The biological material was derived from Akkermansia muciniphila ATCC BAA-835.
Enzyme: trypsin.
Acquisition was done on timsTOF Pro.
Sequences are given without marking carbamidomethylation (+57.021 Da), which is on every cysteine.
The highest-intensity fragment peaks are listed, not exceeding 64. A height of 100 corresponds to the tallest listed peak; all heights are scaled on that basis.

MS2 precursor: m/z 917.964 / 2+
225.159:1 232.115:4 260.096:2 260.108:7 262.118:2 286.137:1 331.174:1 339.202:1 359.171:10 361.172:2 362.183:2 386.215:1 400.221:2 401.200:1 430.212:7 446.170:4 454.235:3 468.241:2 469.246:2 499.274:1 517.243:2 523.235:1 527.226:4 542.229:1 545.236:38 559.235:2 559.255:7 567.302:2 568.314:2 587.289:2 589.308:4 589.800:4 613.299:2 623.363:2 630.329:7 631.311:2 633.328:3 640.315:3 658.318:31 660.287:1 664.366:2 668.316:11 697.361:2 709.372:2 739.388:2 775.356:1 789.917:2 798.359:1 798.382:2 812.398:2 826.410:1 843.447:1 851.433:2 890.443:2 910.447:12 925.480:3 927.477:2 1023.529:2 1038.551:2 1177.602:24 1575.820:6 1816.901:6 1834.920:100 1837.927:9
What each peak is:
* 668.316 = y6
* 910.447 = y8
* 1023.529 = y9
* 1177.602 = y11
* 589.308 = y11^2+
* 1575.820 = y15
* 260.108 = b2
* 359.171 = b3
* 430.212 = b4
* 545.236 = b5
* 658.318 = b6
* 812.398 = b8
* 925.480 = b9
* 1038.551 = b10
* 523.235 = y4-17
* 527.226 = b5-18
* 640.315 = b6-18
* 232.115 = a2
* 331.174 = a3
* 517.243 = a5
* 630.329 = a6
* 1834.920 = p
* 286.137 = internal-VAD
Peptide matches:
  CVVADIPGIIEGAHNNR (0.99)
Mods: only the fixed ones; Chemical formula: C77H127N25O25S; Theoretical neutral mass: 1833.9156 Da; Intensity explained: 76%; Cleavages seen: 9 of 16; Protein: GTPase Obg (obg, B2UQ30); Location: 225-241; Taxon: Akkermansia muciniphila; Precursor neutral mass: 1833.913 Da